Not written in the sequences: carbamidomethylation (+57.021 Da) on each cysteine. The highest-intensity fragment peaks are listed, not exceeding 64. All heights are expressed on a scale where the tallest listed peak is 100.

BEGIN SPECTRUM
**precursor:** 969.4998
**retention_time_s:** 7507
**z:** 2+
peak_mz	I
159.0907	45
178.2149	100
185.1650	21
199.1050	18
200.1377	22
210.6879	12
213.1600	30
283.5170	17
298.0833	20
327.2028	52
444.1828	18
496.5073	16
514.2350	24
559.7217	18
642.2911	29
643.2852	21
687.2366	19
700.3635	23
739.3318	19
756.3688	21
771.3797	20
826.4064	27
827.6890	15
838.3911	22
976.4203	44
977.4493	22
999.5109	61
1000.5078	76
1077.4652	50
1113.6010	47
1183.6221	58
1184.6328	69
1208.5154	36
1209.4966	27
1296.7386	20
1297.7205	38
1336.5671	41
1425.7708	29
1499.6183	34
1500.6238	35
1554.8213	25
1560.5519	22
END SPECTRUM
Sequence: PTWEQLALGLEHSETVK 90%
PTMs: none | Chemical formula: C87H136N22O28 | Monoisotopic mass: 1936.9894 Da | Bonds covered: 7 of 16 | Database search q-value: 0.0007 | Protein: Thioredoxin domain-containing protein 5 (TXNDC5, Q8NBS9) | Position in protein: 225-241 | Species: Homo sapiens | Neutral mass: 1936.985 Da | Specificity: one end was not made by the enzyme | Order not shown by the fragments: P1-T2, W3-E4, G9-E11, H12-K17
Peak identities: 159.09 [W immonium], 199.11 [b2], 514.24 [b4], 642.29 [b5], 700.36 [y6], 826.41 [b7], 838.39 [b15-NH3++], 999.51 [y9], 1000.51 [y9 isotope], 1183.62 [y11], 1184.63 [y11 isotope], 1296.74 [y12]

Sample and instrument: Species: Homo sapiens. Conditions of this sample: material: retinal pigment epithelium, organelle-enriched fraction; clinical group: early AMD (Minnesota Grading System stage 2). The protein sample was treated with trypsin for digestion. Spectra were acquired on Orbitrap Fusion Lumos.